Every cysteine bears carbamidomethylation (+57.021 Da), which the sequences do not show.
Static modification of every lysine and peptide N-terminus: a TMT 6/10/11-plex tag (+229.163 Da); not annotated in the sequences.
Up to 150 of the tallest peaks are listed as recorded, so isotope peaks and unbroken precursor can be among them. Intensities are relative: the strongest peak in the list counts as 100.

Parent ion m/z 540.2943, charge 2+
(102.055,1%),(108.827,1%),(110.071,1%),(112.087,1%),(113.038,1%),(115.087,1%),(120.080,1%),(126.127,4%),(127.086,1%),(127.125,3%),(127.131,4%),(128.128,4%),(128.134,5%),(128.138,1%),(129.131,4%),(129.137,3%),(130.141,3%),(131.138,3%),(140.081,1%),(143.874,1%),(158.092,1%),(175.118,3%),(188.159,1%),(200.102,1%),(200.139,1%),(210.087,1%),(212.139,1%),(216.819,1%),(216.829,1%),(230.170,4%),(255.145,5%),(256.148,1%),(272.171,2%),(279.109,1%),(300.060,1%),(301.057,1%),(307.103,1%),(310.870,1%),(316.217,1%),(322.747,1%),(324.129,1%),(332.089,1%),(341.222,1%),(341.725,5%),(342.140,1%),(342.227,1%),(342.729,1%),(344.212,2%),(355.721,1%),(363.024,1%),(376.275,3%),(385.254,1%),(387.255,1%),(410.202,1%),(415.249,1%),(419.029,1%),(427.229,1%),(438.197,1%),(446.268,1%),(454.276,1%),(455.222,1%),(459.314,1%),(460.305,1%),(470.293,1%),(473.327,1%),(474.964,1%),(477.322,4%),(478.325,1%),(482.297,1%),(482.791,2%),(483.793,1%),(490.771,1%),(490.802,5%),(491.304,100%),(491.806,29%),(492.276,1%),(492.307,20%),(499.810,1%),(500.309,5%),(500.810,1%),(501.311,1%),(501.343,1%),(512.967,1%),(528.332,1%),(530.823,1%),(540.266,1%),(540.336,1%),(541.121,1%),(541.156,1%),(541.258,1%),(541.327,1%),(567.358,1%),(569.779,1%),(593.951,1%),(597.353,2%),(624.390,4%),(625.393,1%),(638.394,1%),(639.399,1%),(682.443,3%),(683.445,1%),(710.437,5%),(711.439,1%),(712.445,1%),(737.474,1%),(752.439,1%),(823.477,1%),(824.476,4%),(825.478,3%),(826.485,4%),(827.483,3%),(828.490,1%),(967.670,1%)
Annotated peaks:
| m/z | ion |
|---|---|
| 112.087 | imm R-NH3 |
| 126.127 | reporter |
| 127.125 | reporter |
| 127.131 | reporter |
| 128.128 | reporter |
| 128.134 | reporter |
| 128.138 | reporter |
| 129.131 | reporter |
| 129.137 | reporter |
| 130.141 | reporter |
| 131.138 | reporter |
| 158.092 | y1-NH3 |
| 175.118 | y1 |
| 230.170 | intact tag |
| 255.145 | y2-NH3 |
| 256.148 | y2-NH3 iso1 |
| 272.171 | y2 |
| 316.217 | a1 |
| 344.212 | b1 |
| 385.254 | y3 |
| 387.255 | a2 |
| 415.249 | b2 |
| 454.276 | y4-H3PO4 |
| 491.304 | prec-H3PO4 2+ |
| 491.806 | prec-H3PO4 2+ iso1 |
| 492.307 | prec-H3PO4 2+ iso2 |
| 528.332 | b3 |
| 567.358 | y5-H3PO4 |
| 597.353 | b4-H3PO4 |
| 638.394 | y6-H3PO4 |
| 639.399 | y6-H3PO4 iso1 |
| 710.437 | b5-H3PO4 |
| 711.439 | b5-H3PO4 iso1 |
| 712.445 | b5-H3PO4 iso2 |
Sequence: NAIS[Phospho]LPR
Confidence in the match: fairly high
Chemical formula: C41[13C]4H80N12[15N]O15P; Explained intensity: 72%; Bonds covered: 6 of 6; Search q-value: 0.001; Protein: Cdc42 effector protein 1 (cdc42ep1a, A0A8M2B274); Neutral mass: 1078.574 Da; Order not fixed by the main ion series: none

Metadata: Organism: Danio rerio. Experimental condition: material: liver; extract: IMAC phosphopeptide enrichment; tmt mix: wild type and elovl6 knockout livers. Peptides were produced with trypsin as the protease. The fragmentation method was HCD, and the measurements were made on Q Exactive Plus.